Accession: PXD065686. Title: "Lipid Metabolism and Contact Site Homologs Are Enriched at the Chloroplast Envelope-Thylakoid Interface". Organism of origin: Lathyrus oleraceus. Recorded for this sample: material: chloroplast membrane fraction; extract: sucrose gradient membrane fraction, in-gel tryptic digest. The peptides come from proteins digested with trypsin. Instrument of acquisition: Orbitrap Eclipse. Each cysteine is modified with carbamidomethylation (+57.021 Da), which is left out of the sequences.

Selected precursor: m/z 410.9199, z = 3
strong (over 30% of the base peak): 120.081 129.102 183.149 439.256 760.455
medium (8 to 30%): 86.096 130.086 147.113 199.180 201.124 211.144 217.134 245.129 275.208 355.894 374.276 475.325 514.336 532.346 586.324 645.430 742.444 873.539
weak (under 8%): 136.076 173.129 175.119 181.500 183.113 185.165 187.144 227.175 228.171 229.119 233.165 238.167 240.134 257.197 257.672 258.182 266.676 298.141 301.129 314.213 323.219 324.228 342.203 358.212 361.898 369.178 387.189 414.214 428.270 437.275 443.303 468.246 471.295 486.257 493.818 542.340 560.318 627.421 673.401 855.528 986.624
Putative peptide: FPIIDLGTVKK 99%
Modified residues: none; Chemical formula: C59H99N13O15; Explained intensity: 90%; Source protein: indole-3-pyruvate monooxygenase (KIW84_031067, A0A9D5AZU3); Protein positions: 277-287; Taxon: Pisum sativum; Order not shown by the fragments: none
Fragment annotation: 120.08 -> imm(F); 183.15 -> int(PI-CO); 129.10 -> y1-H2O; 439.26 -> int(PIID); 760.46 -> y7; 86.10 -> imm(L/I); 532.35 -> y5; 873.54 -> y8; 275.21 -> y2; 211.14 -> int(PI); 199.18 -> int(II-CO); 645.43 -> y6; 586.32 -> b5; 217.13 -> a2; 147.11 -> y1; 514.34 -> y5-H2O; 475.33 -> y4; 245.13 -> b2; 201.12 -> int(TV); 374.28 -> y3; 742.44 -> y7-H2O; 130.09 -> y1-NH3; 855.53 -> y8-H2O; 228.17 -> int(VK); 358.21 -> b3; 361.90 -> y10³⁺; 437.28 -> y8²⁺; 627.42 -> y6-H2O; 257.20 -> y2-H2O; 229.12 -> int(ID); 324.23 -> int(PII); 227.18 -> int(II); 266.68 -> y5²⁺; 986.62 -> y9; 342.20 -> int(IID); 314.21 -> y6-H2O²⁺; 257.67 -> y5-H2O²⁺; 323.22 -> y6²⁺; 471.30 -> b4; 183.11 -> int(TV-H2O); 387.19 -> int(DLGT); 173.13 -> int(TV-CO); 493.82 -> y9²⁺; 542.34 -> y10²⁺; 443.30 -> a4; 428.27 -> y8-H2O²⁺; 238.17 -> y4²⁺; 258.18 -> y2-NH3